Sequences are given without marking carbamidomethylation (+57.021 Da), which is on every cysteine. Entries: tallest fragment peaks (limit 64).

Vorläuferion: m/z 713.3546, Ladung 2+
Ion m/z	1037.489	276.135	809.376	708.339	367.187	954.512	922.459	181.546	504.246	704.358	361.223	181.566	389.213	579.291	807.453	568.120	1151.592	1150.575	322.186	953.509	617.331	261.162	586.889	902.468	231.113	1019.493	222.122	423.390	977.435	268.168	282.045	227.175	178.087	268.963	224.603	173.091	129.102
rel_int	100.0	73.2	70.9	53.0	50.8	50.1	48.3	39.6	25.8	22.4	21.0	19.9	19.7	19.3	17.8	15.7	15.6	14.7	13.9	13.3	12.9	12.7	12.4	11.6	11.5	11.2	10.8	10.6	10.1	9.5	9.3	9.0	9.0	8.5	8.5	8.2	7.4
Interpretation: AGFLDLTEQEFR
Confidence in the match: secure, 99%
Next best: none close
Modified residues: none
Monoisotopic mass: 1424.6936 Da
Precursor mass error: +0.7 ppm
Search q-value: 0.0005
Protein: Eukaryotic translation initiation factor 3 subunit L (Eif3l, Q8QZY1)
Organism: Mus musculus
Residues the ladder does not order: A1-F3, Q9-E10, F11-R12
Peak annotations:
int FL: 261.162
b3+: 276.135
y2+: 322.186
a4+: 361.223
b4+: 389.213
b5+: 504.246
y4+: 579.291
b6+: 617.331
precursor-H2O++: 704.358
y5+: 708.339
y6+: 809.376
y7+: 922.459
y8-H2O+: 1019.493
y8+: 1037.489
y9+: 1150.575

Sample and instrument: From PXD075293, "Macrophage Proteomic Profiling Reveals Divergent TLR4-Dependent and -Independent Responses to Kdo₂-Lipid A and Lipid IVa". Sample: Mus musculus. Conditions of this sample: strain: immortalized bone-marrow-derived macrophages (iBMDM); material: cells; genotype: wild type; treatment: Pam3CSK4 priming then transfected Kdo2-lipid A (double stimulation); time: 6 h priming then 24 h transfection. The digestion used trypsin. For these measurements the instrument was LTQ Orbitrap Elite and fragmentation was done by HCD.